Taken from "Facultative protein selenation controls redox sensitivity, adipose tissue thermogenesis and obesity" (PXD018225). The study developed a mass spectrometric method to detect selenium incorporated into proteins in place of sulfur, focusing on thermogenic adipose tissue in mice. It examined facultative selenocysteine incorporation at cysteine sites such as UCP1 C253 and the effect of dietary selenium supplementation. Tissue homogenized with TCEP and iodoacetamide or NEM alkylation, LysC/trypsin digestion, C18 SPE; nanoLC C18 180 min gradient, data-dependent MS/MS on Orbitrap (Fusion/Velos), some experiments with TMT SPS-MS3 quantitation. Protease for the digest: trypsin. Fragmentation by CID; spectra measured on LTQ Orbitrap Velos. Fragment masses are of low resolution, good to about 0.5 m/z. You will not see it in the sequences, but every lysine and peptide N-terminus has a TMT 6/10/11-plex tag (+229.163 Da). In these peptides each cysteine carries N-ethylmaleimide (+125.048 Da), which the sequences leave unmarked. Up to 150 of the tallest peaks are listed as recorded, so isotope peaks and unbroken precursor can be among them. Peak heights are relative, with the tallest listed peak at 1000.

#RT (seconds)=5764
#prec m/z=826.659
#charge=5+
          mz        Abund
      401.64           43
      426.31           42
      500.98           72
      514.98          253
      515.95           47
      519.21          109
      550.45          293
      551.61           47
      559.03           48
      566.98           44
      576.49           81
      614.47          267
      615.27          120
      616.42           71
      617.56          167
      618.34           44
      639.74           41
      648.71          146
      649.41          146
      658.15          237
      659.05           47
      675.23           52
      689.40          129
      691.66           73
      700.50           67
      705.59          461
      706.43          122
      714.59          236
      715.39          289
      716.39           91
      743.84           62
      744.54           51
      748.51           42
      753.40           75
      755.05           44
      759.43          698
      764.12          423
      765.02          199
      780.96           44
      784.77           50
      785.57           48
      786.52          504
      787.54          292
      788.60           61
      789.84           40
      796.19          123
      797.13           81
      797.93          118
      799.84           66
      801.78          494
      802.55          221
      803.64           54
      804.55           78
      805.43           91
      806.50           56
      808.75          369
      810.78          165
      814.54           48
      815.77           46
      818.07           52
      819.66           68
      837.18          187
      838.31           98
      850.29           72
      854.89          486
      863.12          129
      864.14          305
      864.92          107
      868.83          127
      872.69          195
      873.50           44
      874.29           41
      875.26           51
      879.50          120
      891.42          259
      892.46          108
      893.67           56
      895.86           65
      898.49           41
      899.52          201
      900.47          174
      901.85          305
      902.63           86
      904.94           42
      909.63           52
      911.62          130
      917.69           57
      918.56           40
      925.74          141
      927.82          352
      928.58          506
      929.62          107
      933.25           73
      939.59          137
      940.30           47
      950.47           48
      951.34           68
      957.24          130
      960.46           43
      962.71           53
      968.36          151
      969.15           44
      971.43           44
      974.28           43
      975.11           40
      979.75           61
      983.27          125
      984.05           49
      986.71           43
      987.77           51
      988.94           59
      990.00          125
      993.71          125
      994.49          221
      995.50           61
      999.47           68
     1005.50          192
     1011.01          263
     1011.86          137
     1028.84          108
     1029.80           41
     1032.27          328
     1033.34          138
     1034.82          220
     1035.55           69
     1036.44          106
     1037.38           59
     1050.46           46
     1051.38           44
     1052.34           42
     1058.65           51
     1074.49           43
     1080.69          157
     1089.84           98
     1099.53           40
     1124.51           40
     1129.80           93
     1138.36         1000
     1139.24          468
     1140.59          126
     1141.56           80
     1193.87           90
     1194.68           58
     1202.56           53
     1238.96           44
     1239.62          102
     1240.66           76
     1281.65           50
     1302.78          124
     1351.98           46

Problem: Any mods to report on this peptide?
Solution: None to report.

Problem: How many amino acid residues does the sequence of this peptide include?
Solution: Residues: 34.

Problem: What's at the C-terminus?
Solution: Arginine, symbol R.

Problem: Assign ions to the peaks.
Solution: y18++ at 1138.36; y18+++ at 759.43; y7 at 786.52; y19+++ at 801.78; b13++ at 764.12; b16++ at 927.82; y22+++ at 901.85; b15++ at 864.14; b9++ at 550.45; y7 iso1 at 787.54; y6 at 715.39; b10++ at 614.47; b7 at 891.42; b8++ at 514.98; b12++ at 714.59; y26+++ at 1034.82; y8 at 899.52; y14++ at 925.74; b5 at 689.40; b20++ at 1140.59; y15++ at 983.27; b7 iso1 at 892.46; y9 at 1036.44; y17++ at 1089.84; y6 iso1 at 716.39; y10++ at 576.49; y9 iso1 at 1037.38; b9 at 1099.53

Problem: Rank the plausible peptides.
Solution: SSLATMAHAQSLVEAQPNVDKLVEDHLAVQSLIR
Confidence in the match: 99%
Runners-up: -